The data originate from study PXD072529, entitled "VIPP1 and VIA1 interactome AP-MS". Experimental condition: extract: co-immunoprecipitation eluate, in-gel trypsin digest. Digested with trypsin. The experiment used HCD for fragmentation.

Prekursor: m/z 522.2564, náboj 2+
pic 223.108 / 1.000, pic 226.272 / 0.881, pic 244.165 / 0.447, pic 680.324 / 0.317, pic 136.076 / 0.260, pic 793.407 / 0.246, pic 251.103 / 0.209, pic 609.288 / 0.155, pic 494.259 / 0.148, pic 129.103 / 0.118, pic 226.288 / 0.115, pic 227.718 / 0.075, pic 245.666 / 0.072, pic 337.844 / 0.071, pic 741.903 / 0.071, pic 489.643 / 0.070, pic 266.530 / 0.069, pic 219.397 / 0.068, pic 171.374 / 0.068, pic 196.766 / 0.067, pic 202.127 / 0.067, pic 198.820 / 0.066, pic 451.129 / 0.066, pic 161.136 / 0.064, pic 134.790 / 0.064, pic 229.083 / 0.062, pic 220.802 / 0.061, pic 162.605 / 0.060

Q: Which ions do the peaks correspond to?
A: y1-H2O+ = 129.103; Imm-Y = 136.076; a2+ = 223.108; y2+ = 244.165; b2+ = 251.103; y4+ = 494.259; y5+ = 609.288; y6+ = 680.324; y7+ = 793.407

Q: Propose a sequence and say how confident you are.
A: SYLAN[Deamidated]SYPK
Assignment confidence: confident

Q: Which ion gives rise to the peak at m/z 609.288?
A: m/z 609.288 represents y5+, namely the last 5 residues (NSYPK), charge 1+.

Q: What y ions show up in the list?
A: y2, y4, y5, y6 and y7.

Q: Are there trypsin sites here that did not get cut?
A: Count: 0.